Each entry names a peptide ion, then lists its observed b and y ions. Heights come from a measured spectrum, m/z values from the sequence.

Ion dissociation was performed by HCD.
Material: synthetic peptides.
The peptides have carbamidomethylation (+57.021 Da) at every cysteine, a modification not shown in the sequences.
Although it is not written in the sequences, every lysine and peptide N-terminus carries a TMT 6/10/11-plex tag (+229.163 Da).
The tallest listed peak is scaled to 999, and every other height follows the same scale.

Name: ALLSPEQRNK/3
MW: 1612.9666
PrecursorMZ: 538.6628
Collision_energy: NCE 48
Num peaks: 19
301.207 829 b1+
323.714 20 y3++
376.276 290 y1+
387.743 280 y4++
414.291 999 b2+
490.319 350 y2+
500.790 70 y6++
527.375 619 b3+
544.307 30 y7++
562.835 20 b8++
600.849 40 y8++
614.407 490 b4+
619.856 20 b9++
657.391 50 y9++
774.478 40 y4+
840.503 70 b6+
1000.574 60 y6+
1087.606 60 y7+
1200.690 30 y8+

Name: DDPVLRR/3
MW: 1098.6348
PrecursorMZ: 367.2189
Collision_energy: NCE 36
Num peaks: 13
175.119 619 y1+
222.656 40 y3++
272.190 60 y4++
320.716 999 y5++
331.220 30 y2+
345.197 340 b1+
378.230 30 y6++
444.304 100 y3+
460.224 989 b2+
543.373 70 y4+
557.277 80 b3+
656.345 30 b4+
769.429 10 b5+

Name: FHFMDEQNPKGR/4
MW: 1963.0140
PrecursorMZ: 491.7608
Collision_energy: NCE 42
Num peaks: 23
175.119 100 y1+
232.140 60 y2+
257.652 240 b2++
331.187 80 b3++
343.729 190 y4++
377.239 829 b1+
396.707 10 b4++
400.751 70 y5++
454.220 120 b5++
464.780 130 y6++
514.298 999 b2+
518.742 20 b6++
529.301 330 y7++
578.301 50 b10+++
586.815 370 y8++
652.335 280 y9++
661.366 80 b3+
686.451 70 y4+
725.869 70 y10++
792.406 10 b4+
800.494 30 y5+
907.433 20 b5+
928.553 10 y6+

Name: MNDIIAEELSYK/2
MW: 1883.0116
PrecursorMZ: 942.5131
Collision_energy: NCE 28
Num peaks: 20
361.211 200 b1+
376.276 330 y1+
475.254 80 b2+
539.339 160 y2+
590.281 999 b3+
626.371 260 y3+
703.365 380 b4+
739.455 230 y4+
816.449 340 b5+
868.498 190 y5+
887.486 250 b6+
997.540 170 y6+
1016.528 180 b7+
1068.578 390 y7+
1145.571 250 b8+
1181.661 290 y8+
1258.655 140 b9+
1294.746 480 y9+
1345.687 90 b10+
1523.815 50 y11+

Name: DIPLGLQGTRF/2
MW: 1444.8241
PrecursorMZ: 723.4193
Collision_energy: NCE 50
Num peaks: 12
166.086 10 y1+
322.187 30 y2+
345.197 999 b1+
423.235 10 y3+
458.281 250 b2+
480.257 10 y4+
555.334 40 b3+
668.418 40 b4+
725.440 80 b5+
778.421 10 y7+
988.557 20 y9+
1101.641 10 y10+

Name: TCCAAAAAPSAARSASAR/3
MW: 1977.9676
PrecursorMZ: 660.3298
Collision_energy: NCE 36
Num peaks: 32
175.119 999 y1+
246.156 70 y2+
324.183 35 y6++
331.218 280 b1+
333.188 35 y3+
359.701 35 y7++
395.220 70 y8++
404.225 53 y4+
487.262 438 y10++
491.249 386 b2+
522.781 140 y11++
558.299 140 y12++
593.818 175 y13++
629.337 473 y14++
651.279 245 b3+
664.855 263 y15++
722.316 561 b4+
744.870 508 y16++
793.353 736 b5+
823.901 70 b15++
824.886 806 y17++
864.391 771 b6+
867.417 368 b16++
902.935 753 b17++
935.428 753 b7+
973.517 315 y10+
1006.465 719 b8+
1044.554 105 y11+
1115.592 70 y12+
1186.629 70 y13+
1257.666 53 y14+
1332.624 35 b12+

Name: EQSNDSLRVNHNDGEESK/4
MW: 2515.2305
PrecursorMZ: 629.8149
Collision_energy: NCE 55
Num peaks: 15
359.213 999 b1+
376.276 659 y1+
463.308 779 y2+
487.271 679 b2+
574.303 290 b3+
580.299 300 b8++
592.350 300 y3+
629.833 50 b9++
686.855 160 b10++
688.346 240 b4+
721.393 60 y4+
778.414 120 y5+
803.373 779 b5+
890.405 370 b6+
1003.489 170 b7+

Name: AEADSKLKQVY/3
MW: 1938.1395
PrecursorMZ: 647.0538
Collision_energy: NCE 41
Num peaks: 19
182.081 70 y1+
301.207 290 b1+
409.208 20 y3+
430.250 360 b2+
501.287 160 b3+
530.806 230 b6++
587.348 160 b7++
616.314 999 b4+
618.908 30 y6++
662.424 460 y7++
703.346 100 b5+
719.937 60 y8++
755.456 70 y9++
765.977 30 b8++
766.466 280 y4+
819.977 70 y10++
879.550 150 y5+
1060.604 40 b6+
1173.688 40 b7+

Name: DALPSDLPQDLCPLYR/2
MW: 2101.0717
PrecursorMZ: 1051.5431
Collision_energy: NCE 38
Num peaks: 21
175.119 160 y1+
338.182 40 y2+
345.197 569 b1+
416.234 999 b2+
529.318 649 b3+
548.319 140 y4+
626.371 20 b4+
708.350 50 y5+
713.403 20 b5+
821.434 410 y6+
828.430 320 b6+
936.461 40 y7+
941.514 120 b7+
1064.519 20 y8+
1161.572 130 y9+
1274.656 200 y10+
1281.652 20 b10+
1389.683 10 y11+
1476.715 20 y12+
1573.768 100 y13+
1757.889 10 y15+

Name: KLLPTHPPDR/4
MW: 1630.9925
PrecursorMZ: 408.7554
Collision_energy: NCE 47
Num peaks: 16
175.119 999 y1+
194.103 20 y3++
242.629 80 y4++
290.146 130 y2+
294.218 759 b1++
350.760 889 b2++
387.199 729 y3+
407.302 569 b3++
455.828 20 b4++
484.251 320 y4+
506.352 10 b5++
587.428 240 b1+
621.310 20 y5+
700.512 110 b2+
813.596 50 b3+
819.411 10 y7+

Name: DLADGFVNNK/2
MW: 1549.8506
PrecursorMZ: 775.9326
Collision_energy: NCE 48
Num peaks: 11
345.197 999 b1+
376.276 120 y1+
458.281 240 b2+
490.319 70 y2+
529.318 120 b3+
604.362 70 y3+
644.345 290 b4+
701.367 160 b5+
703.430 20 y4+
848.435 70 b6+
907.520 20 y6+